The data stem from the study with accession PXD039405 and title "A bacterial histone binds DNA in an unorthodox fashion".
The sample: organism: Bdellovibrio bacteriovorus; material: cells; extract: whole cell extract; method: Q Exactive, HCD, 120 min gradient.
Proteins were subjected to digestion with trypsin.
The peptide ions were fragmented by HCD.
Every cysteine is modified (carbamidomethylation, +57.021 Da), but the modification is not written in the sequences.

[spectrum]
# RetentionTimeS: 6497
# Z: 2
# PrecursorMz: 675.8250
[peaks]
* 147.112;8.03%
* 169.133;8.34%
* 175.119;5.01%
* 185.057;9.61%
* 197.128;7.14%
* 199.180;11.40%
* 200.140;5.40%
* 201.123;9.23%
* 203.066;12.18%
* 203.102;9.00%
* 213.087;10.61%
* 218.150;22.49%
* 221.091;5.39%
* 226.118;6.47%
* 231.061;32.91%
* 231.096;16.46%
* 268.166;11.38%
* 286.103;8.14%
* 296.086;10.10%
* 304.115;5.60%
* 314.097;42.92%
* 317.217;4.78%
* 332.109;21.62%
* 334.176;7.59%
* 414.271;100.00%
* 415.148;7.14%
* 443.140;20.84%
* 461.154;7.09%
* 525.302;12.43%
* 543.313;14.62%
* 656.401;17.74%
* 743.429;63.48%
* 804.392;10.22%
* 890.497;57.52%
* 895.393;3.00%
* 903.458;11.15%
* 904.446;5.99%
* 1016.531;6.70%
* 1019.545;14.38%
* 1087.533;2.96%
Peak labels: y1 +K = 147.11 | y2 +A = 218.15 | y3 +V = 317.22 | y4 +P = 414.27 | y5 +E = 543.31 | y6 +L = 656.40 | y7 +S = 743.43 | y8 +F = 890.50 | y9 +E = 1019.55 | b2 +DD = 231.06 | b3 +T = 332.11 | b4 +E = 461.15 | y2-H2O = 200.14 | y2-NH3 = 201.12 | y5-H2O = 525.30 | b3-H2O = 314.10 | b4-H2O = 443.14 | a2 = 203.07 | a3 = 304.12 | int(PV-CO) = 169.13 | int(PV) = 197.13 | int(TE-CO) = 203.10 | int(TE-H2O) = 213.09 | int(TE) = 231.10 | int(PVA) = 268.17
Proposed peptides: {"DDTEFSLEPVAK": 0.99}
PTMs: none | Calculated monoisotopic mass: 1349.6351 Da | Intensity explained: 83% | Cleavages seen: 10 of 11 | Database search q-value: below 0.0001 | Source protein: Phosphoglycerate kinase (pgk, P62410) | Protein positions: 72-83 | Organism: Bdellovibrio bacteriovorus | Observed mass: 1349.635 Da | Order taken from the database: none